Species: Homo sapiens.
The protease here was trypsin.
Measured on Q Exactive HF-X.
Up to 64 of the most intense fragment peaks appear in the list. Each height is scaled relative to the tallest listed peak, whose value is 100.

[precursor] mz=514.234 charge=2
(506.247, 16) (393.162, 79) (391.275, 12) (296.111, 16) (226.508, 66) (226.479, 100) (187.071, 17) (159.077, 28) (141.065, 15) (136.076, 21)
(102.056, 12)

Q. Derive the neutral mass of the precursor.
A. 1026.453 Da, obtained as 2 × (m/z − 1.00728).

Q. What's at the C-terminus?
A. It is lysine (K).

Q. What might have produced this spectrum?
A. GETAYLPC[Methylthio]K
Confidence: 99%

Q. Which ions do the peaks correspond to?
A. 393.162 = y3; 159.077 = a2; 136.076 = immonium Y; 187.071 = b2; 506.247 = y4; 296.111 = y2; 102.056 = immonium E

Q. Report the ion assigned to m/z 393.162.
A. The ion observed at m/z 393.162 is y3. It represents the last 3 residues (PCK), charge 1+.

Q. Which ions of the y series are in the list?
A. y2, y3 and y4.